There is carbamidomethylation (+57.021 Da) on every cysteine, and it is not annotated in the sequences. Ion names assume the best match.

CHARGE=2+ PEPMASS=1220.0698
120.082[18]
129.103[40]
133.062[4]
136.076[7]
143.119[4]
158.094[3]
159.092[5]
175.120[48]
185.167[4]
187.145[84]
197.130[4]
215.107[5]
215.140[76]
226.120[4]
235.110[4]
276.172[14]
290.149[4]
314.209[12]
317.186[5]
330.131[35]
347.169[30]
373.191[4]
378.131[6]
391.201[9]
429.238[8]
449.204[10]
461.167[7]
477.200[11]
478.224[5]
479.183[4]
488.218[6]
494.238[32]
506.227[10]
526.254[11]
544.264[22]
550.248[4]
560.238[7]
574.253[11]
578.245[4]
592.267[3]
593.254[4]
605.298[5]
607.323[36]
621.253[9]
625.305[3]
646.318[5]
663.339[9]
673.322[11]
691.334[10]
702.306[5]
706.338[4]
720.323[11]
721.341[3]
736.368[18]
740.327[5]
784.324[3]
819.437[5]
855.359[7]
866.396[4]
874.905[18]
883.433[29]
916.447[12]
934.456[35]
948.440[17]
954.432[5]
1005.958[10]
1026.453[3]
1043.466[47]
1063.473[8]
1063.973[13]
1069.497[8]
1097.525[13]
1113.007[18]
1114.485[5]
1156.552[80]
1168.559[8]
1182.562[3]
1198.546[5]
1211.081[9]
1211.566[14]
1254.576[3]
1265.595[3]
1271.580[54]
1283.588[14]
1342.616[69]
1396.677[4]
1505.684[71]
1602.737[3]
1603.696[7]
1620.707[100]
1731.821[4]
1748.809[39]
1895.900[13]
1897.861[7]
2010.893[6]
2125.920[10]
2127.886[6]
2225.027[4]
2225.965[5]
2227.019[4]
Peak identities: 175.120 = y1; 290.149 = y2; 347.169 = y3; 494.238 = y4; 607.323 = y5; 736.368 = y6; 883.433 = y7; 1043.466 = y8; 1156.552 = y9; 1271.580 = y10; 1342.616 = y11; 1505.684 = y12; 1620.707 = y13; 1748.809 = y14; 874.905 = y14++; 948.440 = y15++; 2010.893 = y16; 1005.958 = y16++; 2125.920 = y17; 1063.473 = y17++; 1113.007 = y18++; 215.140 = b2; 314.209 = b3; 429.238 = b4; 544.264 = b5; 691.334 = b6; 819.437 = b7; 934.456 = b8; 1097.525 = b9; 1168.559 = b10; 1283.588 = b11; 1396.677 = b12; 158.094 = y1-NH3; 1603.696 = y13-NH3; 197.130 = b2-H2O; 526.254 = b5-H2O; 673.322 = b6-H2O; 916.447 = b8-H2O; 187.145 = a2; 663.339 = a6; 1211.566 = p-NH3++; 235.110 = internal YA; 276.172 = internal FK; 330.131 = internal VDD; 378.131 = internal DDF; 391.201 = internal DFK; 477.200 = internal VDDF; 506.227 = internal DDFK; 120.082 = F immonium; 136.076 = Y immonium; 1063.973 = y17++ iso1
Sequence: TIVDDFKDYADLCFELFGDR (confidence 99%)
Theoretical neutral mass: 2438.1100 Da; Precursor mass error: +6.2 ppm; Intensity explained: 81%; Bonds covered: 18 of 19; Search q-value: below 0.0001; Neutral mass: 2438.125 Da

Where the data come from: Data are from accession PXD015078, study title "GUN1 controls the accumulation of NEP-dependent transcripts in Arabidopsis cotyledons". Organism(s): Arabidopsis thaliana. Recorded for this sample: strain: Col-0; genotype: wild type; material: seedlings (cotyledons); treatment: none (no lincomycin); time: 6 days after sowing; extract: soluble protein fraction. Digestion: trypsin. Instrument | Q Exactive.